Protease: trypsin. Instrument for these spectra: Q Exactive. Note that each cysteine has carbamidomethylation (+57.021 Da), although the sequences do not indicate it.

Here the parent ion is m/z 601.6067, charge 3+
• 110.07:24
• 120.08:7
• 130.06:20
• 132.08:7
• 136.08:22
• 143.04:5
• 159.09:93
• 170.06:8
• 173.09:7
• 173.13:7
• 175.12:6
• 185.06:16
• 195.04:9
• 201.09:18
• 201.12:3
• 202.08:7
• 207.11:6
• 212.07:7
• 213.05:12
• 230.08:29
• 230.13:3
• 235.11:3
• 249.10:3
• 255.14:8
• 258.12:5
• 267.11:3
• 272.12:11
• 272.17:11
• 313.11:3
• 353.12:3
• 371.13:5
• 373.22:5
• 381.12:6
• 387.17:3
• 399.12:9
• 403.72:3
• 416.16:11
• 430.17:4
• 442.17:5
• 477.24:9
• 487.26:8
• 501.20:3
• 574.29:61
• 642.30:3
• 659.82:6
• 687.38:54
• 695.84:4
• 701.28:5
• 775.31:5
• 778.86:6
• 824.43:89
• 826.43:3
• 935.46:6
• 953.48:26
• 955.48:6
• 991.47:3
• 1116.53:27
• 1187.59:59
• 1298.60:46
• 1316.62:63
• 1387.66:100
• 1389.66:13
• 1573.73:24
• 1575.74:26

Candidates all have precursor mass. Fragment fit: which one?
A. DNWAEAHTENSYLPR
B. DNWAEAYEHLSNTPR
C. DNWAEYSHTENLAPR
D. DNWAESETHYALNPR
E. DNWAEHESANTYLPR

Option B. Matched b and y ions by option: 9 for A, 16 for B, 8 for C, 8 for D and 8 for E.

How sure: very high, 99%
Interpreted peaks: y1 (175.12) | y2 (272.17) | y3 (373.22) | y4 (487.26) | y5 (574.29) | y6 (687.38) | y7 (824.43) | y8 (953.48) | y8++ (477.24) | y9 (1116.53) | y10 (1187.59) | y11 (1316.62) | y12 (1387.66) | y13 (1573.73) | b2 (230.08) | b3 (416.16) | y2-NH3 (255.14) | y7-H2O++ (403.72) | y8-H2O (935.46) | y11-H2O (1298.60) | y13-NH3++ (778.86) | b2-H2O (212.07) | b2-NH3 (213.05) | b3-NH3 (399.12) | a2 (202.08) | internal-AE-CO (173.09) | internal-LS-CO (173.13) | internal-AE (201.09) | internal-LS (201.12) | internal-AY-CO (207.11) | internal-WA-CO (230.13) | internal-AY (235.11) | internal-EH-H2O (249.10) | internal-WA (258.12) | internal-EH (267.11) | internal-AEA (272.12) | internal-WAE (387.17) | internal-NWAE (501.20) | Imm-H (110.07) | Imm-Y (136.08) | Imm-W (159.09)